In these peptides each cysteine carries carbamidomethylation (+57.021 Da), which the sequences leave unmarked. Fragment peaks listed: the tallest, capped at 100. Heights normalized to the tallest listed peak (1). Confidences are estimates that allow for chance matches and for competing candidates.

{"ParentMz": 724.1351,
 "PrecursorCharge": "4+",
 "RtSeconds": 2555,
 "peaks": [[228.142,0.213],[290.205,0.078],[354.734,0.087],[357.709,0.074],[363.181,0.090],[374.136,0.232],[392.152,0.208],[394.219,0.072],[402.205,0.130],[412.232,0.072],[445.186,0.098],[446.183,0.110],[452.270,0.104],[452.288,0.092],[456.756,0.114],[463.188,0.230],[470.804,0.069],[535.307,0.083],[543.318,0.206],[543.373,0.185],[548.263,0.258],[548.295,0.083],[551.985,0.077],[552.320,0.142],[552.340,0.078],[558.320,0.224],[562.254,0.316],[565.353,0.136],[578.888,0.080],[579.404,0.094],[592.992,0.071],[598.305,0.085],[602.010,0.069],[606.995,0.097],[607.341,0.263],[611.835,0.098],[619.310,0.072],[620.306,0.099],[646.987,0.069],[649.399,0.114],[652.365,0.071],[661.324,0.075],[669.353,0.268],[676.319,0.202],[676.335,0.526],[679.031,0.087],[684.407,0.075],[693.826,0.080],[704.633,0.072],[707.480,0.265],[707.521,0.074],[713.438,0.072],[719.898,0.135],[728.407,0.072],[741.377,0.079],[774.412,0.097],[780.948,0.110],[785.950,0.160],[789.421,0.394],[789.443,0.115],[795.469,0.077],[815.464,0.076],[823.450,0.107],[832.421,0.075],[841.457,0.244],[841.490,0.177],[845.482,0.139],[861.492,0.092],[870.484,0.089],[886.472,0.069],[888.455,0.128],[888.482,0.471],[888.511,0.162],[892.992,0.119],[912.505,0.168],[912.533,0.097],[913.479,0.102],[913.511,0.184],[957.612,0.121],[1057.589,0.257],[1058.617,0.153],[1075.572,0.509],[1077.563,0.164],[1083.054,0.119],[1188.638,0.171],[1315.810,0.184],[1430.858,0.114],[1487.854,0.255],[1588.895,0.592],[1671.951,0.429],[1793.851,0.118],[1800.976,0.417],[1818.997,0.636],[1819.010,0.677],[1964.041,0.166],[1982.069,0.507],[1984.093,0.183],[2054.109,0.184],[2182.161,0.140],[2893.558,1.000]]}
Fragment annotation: 452.270 y4+, 565.353 y5+ +L, 841.457 y7+ +EF, 912.505 y8+ +A, 456.756 y8++, 1075.572 y9+ +Y, 402.205 y10+++ +E, 579.404 b5+, 290.205 b5++, 957.612 b8+ +QLH, 1315.810 b11+ +KTE, 1430.858 b12+ +D, 1487.854 b13+ +G, 1588.895 b14+ +T, 845.482 b15++ +T, 1818.997 b16+ +E, 606.995 b16+++, 1982.069 b17+ +Y, 2182.161 b19+ +AE, 823.450 y7-H2O+, 412.232 y7-H2O++, 470.804 b8-NH3++, 649.399 b11-H2O++, 785.950 b14-H2O++, 1671.951 b15-H2O+, 1800.976 b16-H2O+, 1964.041 b17-H2O+, 1083.054 b19-NH3++, 719.898 prec-NH3++++, 2893.558 prec+, 913.511 y8+ isotope
Interpretation: RPLVLQLHKTEDGTTEYAEFLHAPK
Reliability: high, 90%
Runners-up: nothing close
Mods: none
Molecular formula: C131H205N35O39
Share of listed intensity explained: 41%
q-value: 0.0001
Protein's organism: Arabidopsis thaliana
Observed mass: 2892.511 Da
Residues the ladder does not order: R1-L5, Q6-H8, K9-E11, H22-K25

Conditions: The sample material stems from Arabidopsis thaliana. The sample: material: seedlings; time: 10 days; extract: anti-GFP immunoprecipitation. The digest was prepared with trypsin. Run on timsTOF Pro, fragmented with CID.